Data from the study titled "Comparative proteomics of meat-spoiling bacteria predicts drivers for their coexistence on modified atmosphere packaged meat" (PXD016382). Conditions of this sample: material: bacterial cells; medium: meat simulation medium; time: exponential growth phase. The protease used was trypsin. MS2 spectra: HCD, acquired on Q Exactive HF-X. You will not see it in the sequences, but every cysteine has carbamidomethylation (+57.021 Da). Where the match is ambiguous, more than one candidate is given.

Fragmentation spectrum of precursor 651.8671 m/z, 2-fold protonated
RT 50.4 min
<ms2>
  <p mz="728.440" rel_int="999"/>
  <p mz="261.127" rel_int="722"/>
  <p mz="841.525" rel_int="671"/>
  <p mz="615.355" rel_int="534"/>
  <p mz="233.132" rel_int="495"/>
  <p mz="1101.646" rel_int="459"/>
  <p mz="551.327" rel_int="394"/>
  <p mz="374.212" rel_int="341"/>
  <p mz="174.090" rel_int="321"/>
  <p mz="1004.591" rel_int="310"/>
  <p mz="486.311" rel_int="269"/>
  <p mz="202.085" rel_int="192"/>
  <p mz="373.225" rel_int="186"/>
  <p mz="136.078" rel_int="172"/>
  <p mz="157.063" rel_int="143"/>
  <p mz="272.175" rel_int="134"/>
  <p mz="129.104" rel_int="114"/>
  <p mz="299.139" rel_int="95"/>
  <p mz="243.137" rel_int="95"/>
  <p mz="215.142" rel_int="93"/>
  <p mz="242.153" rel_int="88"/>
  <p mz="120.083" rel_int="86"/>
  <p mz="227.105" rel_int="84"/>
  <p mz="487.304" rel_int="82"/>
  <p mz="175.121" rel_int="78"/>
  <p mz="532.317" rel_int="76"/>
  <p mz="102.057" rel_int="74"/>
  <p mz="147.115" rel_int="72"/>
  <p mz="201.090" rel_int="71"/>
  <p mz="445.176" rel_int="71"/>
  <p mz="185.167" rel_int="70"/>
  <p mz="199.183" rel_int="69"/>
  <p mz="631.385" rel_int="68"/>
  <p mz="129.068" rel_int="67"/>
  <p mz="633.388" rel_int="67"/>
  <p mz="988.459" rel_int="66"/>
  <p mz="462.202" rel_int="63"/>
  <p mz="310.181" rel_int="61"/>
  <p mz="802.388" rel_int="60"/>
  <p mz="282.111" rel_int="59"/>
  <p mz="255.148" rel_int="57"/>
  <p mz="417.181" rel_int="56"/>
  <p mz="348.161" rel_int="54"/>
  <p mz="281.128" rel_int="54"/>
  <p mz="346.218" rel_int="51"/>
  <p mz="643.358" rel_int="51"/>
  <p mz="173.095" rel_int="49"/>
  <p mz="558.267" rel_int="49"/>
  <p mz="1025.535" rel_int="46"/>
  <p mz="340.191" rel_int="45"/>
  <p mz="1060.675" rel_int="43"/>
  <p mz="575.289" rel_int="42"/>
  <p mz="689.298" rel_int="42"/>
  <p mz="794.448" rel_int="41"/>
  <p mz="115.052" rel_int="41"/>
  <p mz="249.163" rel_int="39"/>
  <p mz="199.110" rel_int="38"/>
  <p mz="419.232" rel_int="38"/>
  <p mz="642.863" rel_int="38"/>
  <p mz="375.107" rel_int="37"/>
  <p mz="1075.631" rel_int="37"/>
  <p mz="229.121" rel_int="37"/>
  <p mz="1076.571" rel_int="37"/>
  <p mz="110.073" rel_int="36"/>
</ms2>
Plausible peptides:
1) NSPYIIEITPR - 99%
Molecular formula: C59H95N15O18
Theoretical neutral mass: 1301.6980 Da
Error: +16.6 ppm
Matched intensity: 78%
Bond coverage: 9 of 10
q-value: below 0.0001
Source protein: Carbamoyl-phosphate synthase small subunit (CKN69_01940, A0A5F0MX12)
Location: 247-257
Taxon: Carnobacterium divergens
Measured neutral mass: 1301.720 Da
Residues the ladder does not order: N1-S2
Peaks accounted for: 728.440 y(6)+ | 261.127 internal-PY | 841.525 y(7)+ | 615.355 y(5)+ | 233.132 internal-PY-CO | 1101.646 y(9)+ | 551.327 y(9)++ | 374.212 internal-PYI | 174.090 a(2)+ | 1004.591 y(8)+ | 486.311 y(4)+ | 202.085 b(2)+ | 373.225 y(3)+ | 136.078 immonium Y | 272.175 y(2)+ | 299.139 b(3)+ | 243.137 internal-IE | 215.142 internal-IT | 175.121 y(1)+ | 102.057 immonium E | 445.176 b(4)-NH3+ | 462.202 b(4)+ | 282.111 b(3)-NH3+ | 255.148 y(2)-NH3+ | 348.161 internal-SPY | 281.128 b(3)-H2O+ | 643.358 precursor-NH3++ | 558.267 b(5)-NH3+ | 575.289 b(5)+ | 199.110 internal-TP | 642.863 precursor-H2O++